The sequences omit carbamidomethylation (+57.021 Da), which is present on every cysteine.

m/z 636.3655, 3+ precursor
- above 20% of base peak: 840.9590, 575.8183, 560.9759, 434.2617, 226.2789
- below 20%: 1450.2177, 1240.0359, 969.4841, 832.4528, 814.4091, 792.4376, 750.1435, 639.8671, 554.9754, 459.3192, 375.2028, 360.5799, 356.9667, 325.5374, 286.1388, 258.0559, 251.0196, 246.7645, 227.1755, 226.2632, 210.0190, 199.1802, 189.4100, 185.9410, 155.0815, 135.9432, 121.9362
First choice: LLPGTFKPADLRPPSAAR
Conf.: highly likely
Mods: none; Matched intensity: 51%; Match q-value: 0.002; Source protein: Guanylate kinase 1 (CHLRE_08g377350v5, A0A2K3DHS7); Taxon: Chlamydomonas reinhardtii; Precursor neutral mass: 1906.075 Da; Residues whose order the peaks leave open: G4-F6, P8-D10, L11-R18
Peaks accounted for: int PG (155.0815) | a2 (199.1802) | b2 (227.1755) | y8^2 (434.2617) | y16^3 (560.9759) | y11^2 (575.8183) | y12^2 (639.8671) | y15^2 (792.4376) | y16-NH3^2 (832.4528) | y16^2 (840.9590)

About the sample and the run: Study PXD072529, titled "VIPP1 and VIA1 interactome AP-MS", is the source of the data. Organisms in this study: Synechocystis sp. PCC 6803 and Chlamydomonas reinhardtii. Sample conditions: extract: co-immunoprecipitation eluate, in-gel trypsin digest. Peptides were produced with trypsin as the protease. Fragmented by HCD.